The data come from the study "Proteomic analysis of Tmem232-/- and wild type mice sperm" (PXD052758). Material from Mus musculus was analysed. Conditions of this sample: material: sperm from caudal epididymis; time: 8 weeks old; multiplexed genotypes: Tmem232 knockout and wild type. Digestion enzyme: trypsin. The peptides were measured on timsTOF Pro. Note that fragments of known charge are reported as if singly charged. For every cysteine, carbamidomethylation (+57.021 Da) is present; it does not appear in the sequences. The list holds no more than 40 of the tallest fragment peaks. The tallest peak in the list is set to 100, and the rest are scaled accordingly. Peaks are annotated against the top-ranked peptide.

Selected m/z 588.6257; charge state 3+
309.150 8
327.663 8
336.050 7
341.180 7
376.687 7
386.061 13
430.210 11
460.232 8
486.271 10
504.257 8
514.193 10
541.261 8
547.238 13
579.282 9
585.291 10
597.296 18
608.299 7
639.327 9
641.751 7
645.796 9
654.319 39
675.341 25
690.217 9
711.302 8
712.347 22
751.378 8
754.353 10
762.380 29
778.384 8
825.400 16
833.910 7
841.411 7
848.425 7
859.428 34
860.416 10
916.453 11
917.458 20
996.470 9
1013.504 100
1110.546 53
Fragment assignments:
- b(4), 341.180
- y(8) 2+, 430.210
- b(7)-H2O, 579.282
- b(7), 597.296
- y(13)-H2O 2+, 639.327
- b(8), 654.319
- y(6), 675.341
- y(15) 2+, 712.347
- b(9), 751.378
- y(7), 762.380
- y(18)-NH3 2+, 825.400
- y(18) 2+, 833.910
- y(8)-H2O, 841.411
- b(10), 848.425
- y(8), 859.428
- y(9), 916.453
- y(10)-NH3, 996.470
- y(10), 1013.504
- y(11), 1110.546
Top hit: PGSVGAQGPPGPSGEEGKR
Est. probability: 99%
Modified residues: none
Chemical formula: C73H118N24O27
Calculated mass: 1762.8598 Da
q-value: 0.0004
Protein: Collagen alpha-2(I) chain (Col1a2, Q01149)
Species: Mus musculus
Specificity: one end was not made by the enzyme
Stretches of unproven order: G2-V4, G5-Q7, G14-R19